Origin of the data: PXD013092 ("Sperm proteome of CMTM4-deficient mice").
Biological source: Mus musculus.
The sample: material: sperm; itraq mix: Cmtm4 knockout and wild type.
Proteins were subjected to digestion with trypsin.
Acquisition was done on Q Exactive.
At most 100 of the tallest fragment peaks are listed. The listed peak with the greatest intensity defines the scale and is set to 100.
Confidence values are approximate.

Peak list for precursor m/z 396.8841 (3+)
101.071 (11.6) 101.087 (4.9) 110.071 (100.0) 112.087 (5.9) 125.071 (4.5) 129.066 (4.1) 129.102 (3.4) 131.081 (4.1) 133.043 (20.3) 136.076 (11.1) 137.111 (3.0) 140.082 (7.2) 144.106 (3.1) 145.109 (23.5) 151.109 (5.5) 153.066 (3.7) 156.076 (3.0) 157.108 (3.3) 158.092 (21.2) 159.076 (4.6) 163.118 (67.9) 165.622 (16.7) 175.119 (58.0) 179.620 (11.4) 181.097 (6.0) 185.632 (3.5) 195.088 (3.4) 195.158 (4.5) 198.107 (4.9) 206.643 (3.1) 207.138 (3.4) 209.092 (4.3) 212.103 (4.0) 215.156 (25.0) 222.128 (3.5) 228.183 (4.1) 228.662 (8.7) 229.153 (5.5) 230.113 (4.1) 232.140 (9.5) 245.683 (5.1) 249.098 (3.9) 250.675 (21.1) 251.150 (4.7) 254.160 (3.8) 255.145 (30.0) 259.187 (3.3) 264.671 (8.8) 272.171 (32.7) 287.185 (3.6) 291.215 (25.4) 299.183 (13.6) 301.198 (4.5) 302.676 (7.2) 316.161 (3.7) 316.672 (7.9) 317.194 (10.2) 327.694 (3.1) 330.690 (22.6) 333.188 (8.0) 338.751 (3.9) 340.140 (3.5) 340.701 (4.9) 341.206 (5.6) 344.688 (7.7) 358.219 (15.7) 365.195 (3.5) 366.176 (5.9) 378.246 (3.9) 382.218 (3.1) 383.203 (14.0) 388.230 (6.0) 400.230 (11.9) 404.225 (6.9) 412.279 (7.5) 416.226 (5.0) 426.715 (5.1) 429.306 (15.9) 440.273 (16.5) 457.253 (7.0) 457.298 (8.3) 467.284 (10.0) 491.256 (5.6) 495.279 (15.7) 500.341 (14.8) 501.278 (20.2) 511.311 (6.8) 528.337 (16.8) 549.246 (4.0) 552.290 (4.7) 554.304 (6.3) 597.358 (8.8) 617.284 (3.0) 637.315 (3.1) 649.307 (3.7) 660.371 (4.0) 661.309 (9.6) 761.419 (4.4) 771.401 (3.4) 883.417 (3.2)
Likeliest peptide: (itraq4)-RGVAC(cam)TQPR
Confidence: 0.99
Mods: an iTRAQ 4-plex tag on the N-terminus and carbamidomethylation on C5
Molecular formula: C45[13C]3H85N18[15N]O14S
Explained intensity: 38%
Bond coverage: 8 of 8
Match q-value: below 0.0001
Source protein: ATP-dependent RNA helicase DHX15 (Dhx15, O35286)
Residues: 186-194
Precursor neutral mass: 1187.630 Da
Order not fixed by the main ion series: none
Annotation: 101.07: imm(Q), 112.09: imm(R-NH3), 133.04: imm(C(cam)), 145.11: intact tag, 151.11: b1^2+, 157.11: y1-H2O, 158.09: y1-NH3, 175.12: y1, 179.62: b2^2+, 229.15: b3^2+, 254.16: y2-H2O, 255.15: y2-NH3, 264.67: b4^2+, 272.17: y2, 341.21: b2-NH3, 344.69: b5^2+, 382.22: y3-H2O, 383.20: y3-NH3, 400.23: y3, 429.31: a3, 440.27: b3-NH3, 457.30: b3, 500.34: a4, 501.28: y4, 511.31: b4-NH3, 528.34: b4, 661.31: y5, 771.40: b6-H2O